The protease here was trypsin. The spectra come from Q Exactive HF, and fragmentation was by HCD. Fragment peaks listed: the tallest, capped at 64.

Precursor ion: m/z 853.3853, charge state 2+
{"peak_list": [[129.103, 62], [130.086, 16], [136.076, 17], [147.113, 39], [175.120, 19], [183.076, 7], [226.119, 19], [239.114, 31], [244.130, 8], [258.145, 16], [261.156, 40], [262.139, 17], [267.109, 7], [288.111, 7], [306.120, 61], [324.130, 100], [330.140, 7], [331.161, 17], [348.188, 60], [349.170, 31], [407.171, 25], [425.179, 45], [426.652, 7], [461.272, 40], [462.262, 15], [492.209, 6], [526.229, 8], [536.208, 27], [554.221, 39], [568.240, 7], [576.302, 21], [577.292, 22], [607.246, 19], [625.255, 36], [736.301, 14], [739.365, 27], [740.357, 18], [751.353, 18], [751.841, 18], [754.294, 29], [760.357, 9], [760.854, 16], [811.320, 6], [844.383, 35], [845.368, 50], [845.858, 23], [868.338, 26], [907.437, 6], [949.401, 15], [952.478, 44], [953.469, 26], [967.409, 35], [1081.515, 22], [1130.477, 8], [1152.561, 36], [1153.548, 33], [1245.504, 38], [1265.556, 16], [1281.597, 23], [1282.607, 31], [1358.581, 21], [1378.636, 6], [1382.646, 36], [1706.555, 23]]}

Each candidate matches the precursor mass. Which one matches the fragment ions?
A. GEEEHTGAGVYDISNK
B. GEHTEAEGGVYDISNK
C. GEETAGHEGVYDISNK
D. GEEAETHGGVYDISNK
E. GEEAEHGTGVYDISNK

Answer: B (GEHTEAEGGVYDISNK). Per candidate, the matched b and y ions number 13 for A, 23 for B, 13 for C, 15 for D and 13 for E.

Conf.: 0.99
What each peak is: 147.113 = y1; 261.156 = y2; 348.188 = y3; 461.272 = y4; 576.302 = y5; 739.365 = y6; 952.478 = y9; 1081.515 = y10; 1152.561 = y11; 1281.597 = y12; 1382.646 = y13; 760.357 = y14^2; 324.130 = b3; 425.179 = b4; 554.221 = b5; 625.255 = b6; 754.294 = b7; 811.320 = b8; 868.338 = b9; 967.409 = b10; 1130.477 = b11; 1245.504 = b12; 1358.581 = b13; 129.103 = y1-H2O; 130.086 = y1-NH3; 244.130 = y2-NH3; 331.161 = y3-NH3; 751.353 = y14-H2O^2; 751.841 = y14-NH3^2; 306.120 = b3-H2O; 407.171 = b4-H2O; 536.208 = b5-H2O; 607.246 = b6-H2O; 949.401 = b10-H2O; 526.229 = a5; 844.383 = prec-H2O^2; 239.114 = int HT; 267.109 = int EH; 136.076 = Imm-Y; 1282.607 = y12 13C